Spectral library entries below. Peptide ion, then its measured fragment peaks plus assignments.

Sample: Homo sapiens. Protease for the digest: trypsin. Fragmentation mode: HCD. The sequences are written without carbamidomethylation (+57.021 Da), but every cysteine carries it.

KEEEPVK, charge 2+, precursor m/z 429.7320
70.066	457	immonium P
72.082	311	immonium V
84.045	55	immonium E-H2O
84.082	999	immonium K-NH3
86.097	50	?
101.108	46	a1
102.056	95	immonium E
129.103	504	y1-H2O
130.087	278	y1-NH3
141.103	228	?
143.118	77	?
147.113	387	y1
169.098	215	?
169.134	52	internal PV-CO
175.119	29	?
197.129	40	internal PV
213.123	35	?
240.135	68	b2-H2O
246.157	68	?
246.183	32	y2
258.146	29	b2
284.172	33	?
343.235	206	y3
384.744	122	?
393.750	248	?
421.219	202	parent-NH3^2
454.267	37	y4-H2O
472.282	38	y4
499.204	84	b4-NH3
516.231	89	b4
516.350	33	?
517.356	60	?
601.319	50	y5
614.287	36	?
617.395	49	?
618.400	103	?
688.440	28	?
689.437	105	?
712.353	46	b6
730.361	114	y6
Chance of being right: 0.99